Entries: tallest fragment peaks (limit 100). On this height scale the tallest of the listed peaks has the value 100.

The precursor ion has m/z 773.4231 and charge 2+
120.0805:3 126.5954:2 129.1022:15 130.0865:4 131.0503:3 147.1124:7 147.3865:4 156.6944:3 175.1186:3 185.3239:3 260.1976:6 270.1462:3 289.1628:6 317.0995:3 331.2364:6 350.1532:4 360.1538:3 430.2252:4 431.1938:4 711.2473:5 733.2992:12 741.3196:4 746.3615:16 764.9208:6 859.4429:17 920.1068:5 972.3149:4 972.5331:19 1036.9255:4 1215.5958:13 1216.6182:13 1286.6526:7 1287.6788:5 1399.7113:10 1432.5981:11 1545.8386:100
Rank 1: QRFDAQLLQDALK
P(correct): 0.50
Lower-ranked matches: QRFDAQILQDALK [0.50]
The I/L forms fit the peaks equally well.
Assigned peaks (first sequence): 120.0805 -> immonium F | 129.1022 -> y1-H2O | 130.0865 -> y1-NH3 | 147.1124 -> y1 | 260.1976 -> y2 | 331.2364 -> y3 | 430.2252 -> b7++ | 746.3615 -> b6 | 764.9208 -> precursor-NH3++ | 859.4429 -> b7 | 972.5331 -> b8 | 1215.5958 -> b10 | 1286.6526 -> b11 | 1399.7113 -> b12 | 1545.8386 -> precursor

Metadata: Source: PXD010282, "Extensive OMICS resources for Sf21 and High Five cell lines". Species in the dataset: Spodoptera frugiperda and Trichoplusia ni. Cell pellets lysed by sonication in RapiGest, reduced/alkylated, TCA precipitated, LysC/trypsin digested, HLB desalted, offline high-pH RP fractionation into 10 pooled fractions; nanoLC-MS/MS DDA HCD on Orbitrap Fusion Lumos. Sample conditions: strain: High Five; material: cells; extract: tryptic peptides, high pH reversed-phase prefractionated; method: MaxQuant Andromeda peak list, HCD FTMS. Digestion protease: trypsin. Peaks come from MaxQuant's processed lists, in which most multiply charged fragments are given as 1+.